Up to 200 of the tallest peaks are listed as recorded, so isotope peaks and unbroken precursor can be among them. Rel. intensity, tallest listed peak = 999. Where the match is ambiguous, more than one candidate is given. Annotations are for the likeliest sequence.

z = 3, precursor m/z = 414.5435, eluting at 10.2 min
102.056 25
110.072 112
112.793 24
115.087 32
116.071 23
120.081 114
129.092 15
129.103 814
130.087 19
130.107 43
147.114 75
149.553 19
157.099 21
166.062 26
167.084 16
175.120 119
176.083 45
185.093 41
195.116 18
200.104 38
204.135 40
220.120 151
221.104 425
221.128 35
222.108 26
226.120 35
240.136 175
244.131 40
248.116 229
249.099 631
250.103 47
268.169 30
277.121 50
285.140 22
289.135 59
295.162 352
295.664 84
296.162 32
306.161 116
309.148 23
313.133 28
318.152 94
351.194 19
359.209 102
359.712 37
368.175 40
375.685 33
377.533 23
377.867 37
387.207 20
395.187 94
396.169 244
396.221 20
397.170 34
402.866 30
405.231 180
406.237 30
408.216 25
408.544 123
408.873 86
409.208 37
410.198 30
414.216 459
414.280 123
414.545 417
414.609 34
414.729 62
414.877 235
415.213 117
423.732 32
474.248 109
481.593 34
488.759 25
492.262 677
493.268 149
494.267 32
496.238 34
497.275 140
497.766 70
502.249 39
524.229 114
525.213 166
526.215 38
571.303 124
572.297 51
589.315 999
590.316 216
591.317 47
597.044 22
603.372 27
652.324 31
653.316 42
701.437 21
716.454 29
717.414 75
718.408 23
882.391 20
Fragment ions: 175.120 y1 +R, 306.161 y2 +M, 405.231 y3 +V, 492.262 y4 +S, 589.315 y5 +P, 295.162 y5^2, 717.414 y6 +K, 359.209 y6^2, 423.732 y7^2 +E, 377.533 y9^3 +HF, 249.099 b2 +[-17.0265]-QH, 396.169 b3 +F, 525.213 b4 +E, 653.316 b5 +K, 375.685 b6^2 +P, 289.135 y2-NH3, 474.248 y4-H2O, 571.303 y5-H2O, 572.297 y5-NH3, 318.152 b5-H2O^2, 410.198 b7-H2O^2, 221.104 a2, 368.175 a3, 408.544 precursor-H2O^3, 414.545 precursor^3, 157.099 int PS-CO, 167.084 int PS-H2O, 185.093 int PS, 277.121 int FE, 102.056 immonium E, 110.072 immonium H, 120.081 immonium F, 222.108 a2 13C, 250.103 b2 13C, 295.664 y5^2 13C, 359.712 y6^2 13C, 397.170 b3 13C, 406.237 y3 13C, 414.877 precursor^3 13C, 415.213 precursor^3 13C2, 493.268 y4 13C, 494.267 y4 13C2, 526.215 b4 13C, 590.316 y5 13C, 591.317 y5 13C2
Peptide matches:
1. [-17.0265]-QHFEKPSVMR - 99%
PTMs: cyclisation to pyroglutamate on the N-terminus; Calculated mass: 1240.6023 Da; Share of listed intensity explained: 65%; Protein match: Small ribosomal subunit protein bS21 (rpsU, A0A4P6HKP4); Observed mass: 1240.609 Da; Stretches of unproven order: none

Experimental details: Sample details: material: cells; genotype: wild type; treatment: electron donor: ethanol; dose: 20 mM; medium: sulfate basal medium with cobalt and vitamin B12; time: mid-exponential phase. Digestion of the proteins employed trypsin. Acquisition details: instrument Orbitrap Exploris 480, fragmentation HCD.